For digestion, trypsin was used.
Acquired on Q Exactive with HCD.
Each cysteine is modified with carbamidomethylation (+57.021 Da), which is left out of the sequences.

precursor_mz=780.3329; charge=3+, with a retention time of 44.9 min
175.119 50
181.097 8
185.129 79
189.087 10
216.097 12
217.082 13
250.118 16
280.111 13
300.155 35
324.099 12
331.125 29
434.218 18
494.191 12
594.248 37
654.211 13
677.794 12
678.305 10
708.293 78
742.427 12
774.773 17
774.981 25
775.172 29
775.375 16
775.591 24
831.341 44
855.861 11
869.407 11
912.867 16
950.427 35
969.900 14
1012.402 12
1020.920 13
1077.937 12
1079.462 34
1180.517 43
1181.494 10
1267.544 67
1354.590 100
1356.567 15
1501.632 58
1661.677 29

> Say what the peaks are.
y1 at 175.119; y3 at 434.218; y4 at 594.248; y5 at 708.293; y6 at 950.427; y7 at 1079.462; y8 at 1180.517; y9 at 1267.544; y10 at 1354.590; y10++ at 677.794; y11 at 1501.632; y12 at 1661.677; y12++ at 831.341; y13++ at 912.867; y14++ at 969.900; y16++ at 1077.937; b2 at 185.129; b3 at 300.155; b6 at 678.305; internal-ST at 189.087; internal-TN at 216.097; internal-DT at 217.082; internal-YC at 324.099; internal-DTN at 331.125

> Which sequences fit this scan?
ALDTNYCFSSTEK[GG]NCCVR (99%)